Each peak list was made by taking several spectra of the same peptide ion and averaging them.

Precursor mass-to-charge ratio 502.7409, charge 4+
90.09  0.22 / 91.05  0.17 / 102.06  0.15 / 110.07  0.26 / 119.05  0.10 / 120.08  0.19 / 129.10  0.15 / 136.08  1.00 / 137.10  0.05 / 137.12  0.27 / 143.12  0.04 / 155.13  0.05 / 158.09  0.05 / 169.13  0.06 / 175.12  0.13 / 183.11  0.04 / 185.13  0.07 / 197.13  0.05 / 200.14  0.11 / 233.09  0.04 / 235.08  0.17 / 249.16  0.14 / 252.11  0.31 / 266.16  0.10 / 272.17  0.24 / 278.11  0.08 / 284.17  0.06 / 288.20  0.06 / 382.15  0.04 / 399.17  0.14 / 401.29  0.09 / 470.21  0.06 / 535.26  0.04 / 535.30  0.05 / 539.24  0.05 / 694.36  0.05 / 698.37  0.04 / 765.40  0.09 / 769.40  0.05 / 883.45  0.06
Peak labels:
- 155.13: y_1
- 284.17: y_2
- 535.30: y_4
- 698.37: y_5
- 769.40: y_6
- 883.45: y_7
- 252.11: b_2
- 399.17: b_3
- 470.21: b_4
- 137.12: y_1-H2O
- 266.16: y_2-H2O
- 235.08: b_2-NH3
- 382.15: b_3-NH3
- 539.24: b_5-H2O
- 278.11: int. YN
- 102.06: imm(E)
- 110.07: imm(H)
- 120.08: imm(F)
- 136.08: imm(Y)
Peptide call: NHFASEYIYNAYK(+8.01)DEK(+8.01)
How sure: 99%
PTMs: a heavy SILAC label on K13 and a heavy SILAC label on K16
Backbone bonds with an ion: 9 of 15
From protein: Bifunctional aldehyde-alcohol dehydrogenase AdhE (adhE, P0A9Q7)
Position in protein: 69-84
Residues the ladder does not order: N1-H2, S5-Y9, K13-D14

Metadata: The sample under study is from Escherichia coli. The spectra were recorded with HCD fragmentation.